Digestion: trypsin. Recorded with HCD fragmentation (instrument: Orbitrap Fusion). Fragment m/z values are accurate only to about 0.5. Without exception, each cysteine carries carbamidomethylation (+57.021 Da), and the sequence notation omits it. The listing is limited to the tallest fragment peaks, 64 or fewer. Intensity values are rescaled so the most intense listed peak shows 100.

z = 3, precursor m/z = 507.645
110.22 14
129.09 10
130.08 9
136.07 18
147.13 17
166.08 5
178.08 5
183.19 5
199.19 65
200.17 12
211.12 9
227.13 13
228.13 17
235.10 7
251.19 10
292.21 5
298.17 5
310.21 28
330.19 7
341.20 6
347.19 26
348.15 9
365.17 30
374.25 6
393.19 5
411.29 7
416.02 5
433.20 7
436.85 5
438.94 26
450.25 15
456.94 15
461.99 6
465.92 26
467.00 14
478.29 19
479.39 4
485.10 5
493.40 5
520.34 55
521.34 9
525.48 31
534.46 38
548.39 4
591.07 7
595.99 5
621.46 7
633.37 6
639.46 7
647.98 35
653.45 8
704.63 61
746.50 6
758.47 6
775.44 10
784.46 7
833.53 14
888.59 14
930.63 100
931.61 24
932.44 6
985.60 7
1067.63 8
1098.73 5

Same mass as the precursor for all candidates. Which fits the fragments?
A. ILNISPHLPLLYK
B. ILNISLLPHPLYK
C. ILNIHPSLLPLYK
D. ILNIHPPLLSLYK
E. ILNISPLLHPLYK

Candidate C. Counting the matched b and y ions gives 16 for A, 11 for B, 18 for C, 15 for D and 11 for E.

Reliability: confident, 99%
Assigned peaks:
110.22  imm(H)
129.09  y1-H2O
136.07  imm(Y)
147.13  y1
199.19  a2
227.13  b2
292.21  y2-H2O
310.21  y2
341.20  b3
456.94  y8-H2O^2
465.92  y8^2
520.34  y4
521.34  y4 13C
525.48  y9-H2O^2
534.46  y9^2
591.07  y10^2
633.37  y5
647.98  y11^2
704.63  y12^2
746.50  y6
758.47  b7-NH3
775.44  b7
833.53  y7
888.59  b8
930.63  y8
931.61  y8 13C
1067.63  y9
1098.73  b10